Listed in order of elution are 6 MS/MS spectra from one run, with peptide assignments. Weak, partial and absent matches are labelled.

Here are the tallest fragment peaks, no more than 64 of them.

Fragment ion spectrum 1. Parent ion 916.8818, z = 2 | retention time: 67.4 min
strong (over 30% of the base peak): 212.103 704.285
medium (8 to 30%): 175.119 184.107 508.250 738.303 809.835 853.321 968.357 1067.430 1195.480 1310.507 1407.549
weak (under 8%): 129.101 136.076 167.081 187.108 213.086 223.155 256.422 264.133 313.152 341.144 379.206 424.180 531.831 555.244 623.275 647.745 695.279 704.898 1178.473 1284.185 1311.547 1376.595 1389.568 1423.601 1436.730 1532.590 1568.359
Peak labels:
- 175.119: y1
- 184.107: internal PN-CO
- 187.108: a2
- 212.103: internal PN
- 213.086: internal PN[+0.9840]
- 341.144: internal PN[+0.9840]Q
- 379.206: y3
- 424.180: internal PNPN[+0.9840]
- 508.250: y4
- 623.275: y5
- 695.279: y12-H2O++
- 704.285: y12++
- 738.303: y6
- 809.835: y14++
- 853.321: y7
- 968.357: y8
- 1067.430: y9
- 1178.473: y10-NH3
- 1195.480: y10
- 1310.507: y11
- 1389.568: y12-H2O
- 1407.549: y12
Candidate: DVPNPN[+0.9840]QVDDDDEGFR
Match confidence: 0.99

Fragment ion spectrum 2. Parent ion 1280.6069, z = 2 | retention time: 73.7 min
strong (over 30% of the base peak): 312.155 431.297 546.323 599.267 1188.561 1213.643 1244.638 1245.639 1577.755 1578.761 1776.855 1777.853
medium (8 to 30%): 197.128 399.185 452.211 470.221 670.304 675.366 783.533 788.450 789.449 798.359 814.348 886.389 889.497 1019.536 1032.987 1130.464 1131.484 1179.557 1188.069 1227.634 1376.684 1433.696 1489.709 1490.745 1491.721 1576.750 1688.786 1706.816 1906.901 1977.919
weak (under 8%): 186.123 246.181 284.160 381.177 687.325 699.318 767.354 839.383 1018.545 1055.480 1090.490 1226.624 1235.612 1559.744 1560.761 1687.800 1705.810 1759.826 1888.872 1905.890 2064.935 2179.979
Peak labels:
- 246.181: y2
- 284.160: b3
- 312.155: internal PVD
- 399.185: internal PVDS
- 431.297: y4
- 470.221: internal PVDSA
- 546.323: y5
- 599.267: internal PVDSAE
- 675.366: y6
- 699.318: internal PEETLE
- 767.354: b8-H2O
- 788.450: y7
- 789.449: y7 13C
- 889.497: y8
- 1018.545: y9
- 1226.624: y11-H2O
- 1244.638: y11
- 1245.639: y11 13C
- 1489.709: y14
- 1576.750: y15
Candidate: SVPVDSAEAQSGGMPEETLEN[+0.9840]GKVK
Match confidence: 0.90

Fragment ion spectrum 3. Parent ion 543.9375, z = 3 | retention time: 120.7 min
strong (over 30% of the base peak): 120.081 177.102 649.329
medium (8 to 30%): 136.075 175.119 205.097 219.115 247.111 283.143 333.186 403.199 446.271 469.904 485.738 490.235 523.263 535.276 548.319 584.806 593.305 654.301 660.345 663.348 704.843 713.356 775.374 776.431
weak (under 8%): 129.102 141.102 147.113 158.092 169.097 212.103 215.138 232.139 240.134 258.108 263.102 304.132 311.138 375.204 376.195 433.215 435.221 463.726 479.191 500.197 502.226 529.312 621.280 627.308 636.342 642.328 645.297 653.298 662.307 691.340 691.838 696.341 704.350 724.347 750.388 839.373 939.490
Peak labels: -
Candidate: unknown

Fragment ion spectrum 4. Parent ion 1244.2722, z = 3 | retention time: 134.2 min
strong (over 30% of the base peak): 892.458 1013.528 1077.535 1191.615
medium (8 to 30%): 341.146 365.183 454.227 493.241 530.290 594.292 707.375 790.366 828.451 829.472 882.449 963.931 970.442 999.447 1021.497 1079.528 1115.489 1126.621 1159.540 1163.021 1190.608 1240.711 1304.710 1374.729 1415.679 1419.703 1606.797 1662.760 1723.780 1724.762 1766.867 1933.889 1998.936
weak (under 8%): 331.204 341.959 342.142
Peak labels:
- 341.146: internal PEN
- 365.183: y3
- 454.227: internal PENL
- 493.241: y4
- 530.290: y5-CH4SO
- 594.292: y5
- 707.375: y6
- 828.451: y8-CH4SO
- 892.458: y8
- 1077.535: y10
- 1126.621: y11-CH4SO
- 1190.608: y11
- 1191.615: y11 13C
- 1374.729: y13
- 1419.703: b26++
Candidate: VVPENLGLQEGTHELC[+57.0215]YNAAC[+57.0215]ALIGQGQLTQAM[+15.9949]K as its M+1 isotope
Match confidence: 0.55
Close rivals: none of these (0.45)

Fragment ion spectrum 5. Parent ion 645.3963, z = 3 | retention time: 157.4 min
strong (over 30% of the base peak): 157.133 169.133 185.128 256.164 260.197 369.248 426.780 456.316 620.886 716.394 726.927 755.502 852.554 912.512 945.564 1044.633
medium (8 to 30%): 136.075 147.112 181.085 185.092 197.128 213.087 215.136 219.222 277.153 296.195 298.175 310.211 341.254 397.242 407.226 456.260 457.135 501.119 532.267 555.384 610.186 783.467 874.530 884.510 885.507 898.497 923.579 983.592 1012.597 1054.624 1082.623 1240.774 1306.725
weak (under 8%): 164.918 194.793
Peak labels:
- 147.112: y1
- 157.133: a2
- 169.133: internal PV-CO
- 185.092: internal PS
- 185.128: b2
- 197.128: internal PV
- 256.164: b3
- 260.197: y2
- 296.195: internal PVV
- 298.175: internal PSI
- 310.211: internal IVP
- 341.254: y3-H2O
- 369.248: b4
- 397.242: internal PSIV
- 426.780: y8++
- 456.316: y4
- 555.384: y5
- 716.394: b7
- 726.927: y14++
- 755.502: y7
- 783.467: y15++
- 852.554: y8
- 912.512: b9
- 923.579: y9
- 1054.624: a11
- 1082.623: b11
Candidate: LAAIIPDPVVAPSIVPVLK and a sodium ion in place of a proton (+21.982 Da), position not fixed by the fragments
Match confidence: 0.90

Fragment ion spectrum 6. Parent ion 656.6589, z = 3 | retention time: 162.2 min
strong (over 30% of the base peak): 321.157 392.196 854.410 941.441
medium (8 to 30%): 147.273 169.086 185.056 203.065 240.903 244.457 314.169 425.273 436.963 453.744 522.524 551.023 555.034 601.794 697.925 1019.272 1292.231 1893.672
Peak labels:
- 185.056: b2-H2O
- 203.065: b2
- 314.169: internal LEA
- 321.157: y2
- 392.196: y3
- 425.273: internal PTLL
- 854.410: y7
- 941.441: y8
Candidate: DSSPTLLEALSSDFLAC[+71.0371]K
Match confidence: 0.40
Close rivals: none of these (0.60)

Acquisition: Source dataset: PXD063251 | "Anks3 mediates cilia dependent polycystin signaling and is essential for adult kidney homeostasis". Sample: Mus musculus. The protease here was trypsin. The spectra were recorded on Q Exactive Plus.